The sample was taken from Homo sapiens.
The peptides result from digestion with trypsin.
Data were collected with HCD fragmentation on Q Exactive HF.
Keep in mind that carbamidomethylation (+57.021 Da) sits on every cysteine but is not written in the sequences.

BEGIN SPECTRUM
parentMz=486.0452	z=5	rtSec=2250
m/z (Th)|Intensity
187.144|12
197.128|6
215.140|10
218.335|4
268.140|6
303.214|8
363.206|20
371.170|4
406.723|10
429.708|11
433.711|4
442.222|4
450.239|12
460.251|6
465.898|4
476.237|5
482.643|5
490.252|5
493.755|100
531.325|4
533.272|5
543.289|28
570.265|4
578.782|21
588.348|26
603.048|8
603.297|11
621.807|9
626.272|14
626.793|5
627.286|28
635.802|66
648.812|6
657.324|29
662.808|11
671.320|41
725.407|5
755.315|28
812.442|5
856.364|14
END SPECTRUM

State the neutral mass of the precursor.
Using (m/z − 1.00728) × 5, the mass is 2425.190 Da.

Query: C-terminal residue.
Lysine, written K.

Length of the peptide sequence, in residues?
It has 21 residues.

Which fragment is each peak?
{"303.214": "y2", "531.325": "y4", "588.348": "y5", "725.407": "y6", "363.206": "y6++", "812.442": "y7", "406.723": "y7++", "450.239": "y8++", "493.755": "y9++", "543.289": "y10++", "442.222": "b7++", "578.782": "b9++", "635.802": "b10++", "671.320": "b11++", "268.140": "b2-NH3", "433.711": "b7-NH3++", "490.252": "b8-NH3++", "570.265": "b9-NH3++", "626.793": "b10-H2O++", "627.286": "b10-NH3++", "662.808": "b11-NH3++", "482.643": "p-NH3^5"}

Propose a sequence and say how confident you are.
QRPSEERICNAVSSSHGLDRK
Posterior probability: 0.99

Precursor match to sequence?
The error is +0.6 ppm, given a calculated m/z of 486.0449.

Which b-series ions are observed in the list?
b7, b9, b10 and b11.